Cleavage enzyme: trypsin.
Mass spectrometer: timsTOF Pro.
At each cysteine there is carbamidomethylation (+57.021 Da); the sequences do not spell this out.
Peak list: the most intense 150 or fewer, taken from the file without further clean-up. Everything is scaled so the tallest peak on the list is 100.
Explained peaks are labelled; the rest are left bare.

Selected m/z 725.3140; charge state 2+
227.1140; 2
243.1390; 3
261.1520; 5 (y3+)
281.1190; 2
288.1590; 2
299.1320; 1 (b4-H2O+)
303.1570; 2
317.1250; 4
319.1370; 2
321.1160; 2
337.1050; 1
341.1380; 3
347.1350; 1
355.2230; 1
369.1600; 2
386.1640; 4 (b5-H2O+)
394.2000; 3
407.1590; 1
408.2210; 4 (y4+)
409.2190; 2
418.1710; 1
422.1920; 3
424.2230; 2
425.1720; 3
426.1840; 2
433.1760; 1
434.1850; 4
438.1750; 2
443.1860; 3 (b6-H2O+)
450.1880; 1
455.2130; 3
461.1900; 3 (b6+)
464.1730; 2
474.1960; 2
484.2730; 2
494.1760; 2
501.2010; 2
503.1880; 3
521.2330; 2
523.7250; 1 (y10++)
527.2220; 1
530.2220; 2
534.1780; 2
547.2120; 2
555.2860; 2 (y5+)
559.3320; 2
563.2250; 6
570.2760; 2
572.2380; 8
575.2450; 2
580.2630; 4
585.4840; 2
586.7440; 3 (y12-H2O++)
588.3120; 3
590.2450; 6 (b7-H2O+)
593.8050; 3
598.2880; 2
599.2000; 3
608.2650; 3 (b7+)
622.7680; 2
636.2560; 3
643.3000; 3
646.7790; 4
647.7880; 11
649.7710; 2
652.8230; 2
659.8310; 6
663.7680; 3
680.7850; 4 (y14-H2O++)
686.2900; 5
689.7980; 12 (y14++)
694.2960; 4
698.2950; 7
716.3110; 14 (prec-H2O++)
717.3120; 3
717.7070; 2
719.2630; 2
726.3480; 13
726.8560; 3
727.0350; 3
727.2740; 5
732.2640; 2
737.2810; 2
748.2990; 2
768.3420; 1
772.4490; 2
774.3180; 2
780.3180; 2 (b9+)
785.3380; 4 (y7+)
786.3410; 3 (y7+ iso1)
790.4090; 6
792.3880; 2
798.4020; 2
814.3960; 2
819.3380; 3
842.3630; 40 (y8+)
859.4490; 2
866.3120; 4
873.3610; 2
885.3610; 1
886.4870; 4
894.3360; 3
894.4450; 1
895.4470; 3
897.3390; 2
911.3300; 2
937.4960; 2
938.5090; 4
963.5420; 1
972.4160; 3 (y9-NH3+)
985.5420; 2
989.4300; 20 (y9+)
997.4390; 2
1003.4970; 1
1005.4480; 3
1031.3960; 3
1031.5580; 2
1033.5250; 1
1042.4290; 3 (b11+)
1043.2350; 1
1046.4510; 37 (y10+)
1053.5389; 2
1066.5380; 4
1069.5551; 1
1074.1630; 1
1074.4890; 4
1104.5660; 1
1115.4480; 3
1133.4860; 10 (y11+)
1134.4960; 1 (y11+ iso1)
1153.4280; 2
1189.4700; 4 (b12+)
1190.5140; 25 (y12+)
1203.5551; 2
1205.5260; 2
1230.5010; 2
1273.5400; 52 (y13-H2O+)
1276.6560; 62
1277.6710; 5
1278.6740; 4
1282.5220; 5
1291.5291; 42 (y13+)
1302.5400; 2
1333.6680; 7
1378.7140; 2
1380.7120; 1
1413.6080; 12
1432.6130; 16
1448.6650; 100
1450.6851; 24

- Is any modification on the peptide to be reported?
  No, there is none to report.

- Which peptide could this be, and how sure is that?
  ASTGSGFGDDFFGGK (prob. 99%)

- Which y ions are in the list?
  y3, y4, y5, y7, y8, y9, y10, y11, y12, y13 and y14.

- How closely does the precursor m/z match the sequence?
  Calc. m/z 725.3177, error -5.1 ppm.

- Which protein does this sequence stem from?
  SH3 domain-containing protein (PDIGIT_LOCUS4798, A0A9W4U964), residues 325 to 339.

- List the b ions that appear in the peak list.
  b6, b7, b9, b11 and b12.